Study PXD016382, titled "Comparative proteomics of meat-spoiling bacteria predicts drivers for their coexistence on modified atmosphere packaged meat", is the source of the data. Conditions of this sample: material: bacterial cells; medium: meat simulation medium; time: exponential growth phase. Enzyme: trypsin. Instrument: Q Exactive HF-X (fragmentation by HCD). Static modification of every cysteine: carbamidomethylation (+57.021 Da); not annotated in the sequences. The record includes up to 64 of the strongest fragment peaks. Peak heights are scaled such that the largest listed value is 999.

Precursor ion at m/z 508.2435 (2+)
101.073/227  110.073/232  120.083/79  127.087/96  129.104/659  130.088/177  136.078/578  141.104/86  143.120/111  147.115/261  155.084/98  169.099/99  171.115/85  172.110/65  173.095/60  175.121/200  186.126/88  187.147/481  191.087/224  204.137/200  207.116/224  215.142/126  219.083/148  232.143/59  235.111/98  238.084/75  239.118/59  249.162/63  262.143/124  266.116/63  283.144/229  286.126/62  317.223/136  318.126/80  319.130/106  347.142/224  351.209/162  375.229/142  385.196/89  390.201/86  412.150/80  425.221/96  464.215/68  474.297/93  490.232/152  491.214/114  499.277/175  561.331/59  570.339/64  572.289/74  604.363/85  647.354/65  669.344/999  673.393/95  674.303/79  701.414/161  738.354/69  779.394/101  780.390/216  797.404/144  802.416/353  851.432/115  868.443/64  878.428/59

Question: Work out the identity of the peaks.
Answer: 175.121 y1, 425.221 y3, 572.289 y4, 669.344 y5, 797.404 y6, 868.443 y7, 219.083 b2, 347.142 b3, 779.394 y6-H2O, 390.201 y6-H2O 2+, 155.084 b2-CH4SO, 283.144 b3-CH4SO, 191.087 a2, 101.073 imm(Q), 120.083 imm(F), 136.078 imm(Y)

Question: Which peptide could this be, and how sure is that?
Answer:
1. M[Oxidation]AQPFSYR (confidence 0.99)

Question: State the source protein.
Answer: DNA gyrase subunit A (gyrA, A0AB35FYR5, Leuconostoc gelidum), residues 93 to 100 (other genes whose proteins hold it: 3).

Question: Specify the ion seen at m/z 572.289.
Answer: Ion: y4. m/z: 572.289. Corresponds to the last 4 residues (FSYR), charge 1+.

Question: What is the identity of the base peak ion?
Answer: That peak, m/z 669.344, is y5: the last 5 residues (PFSYR), charge 1+.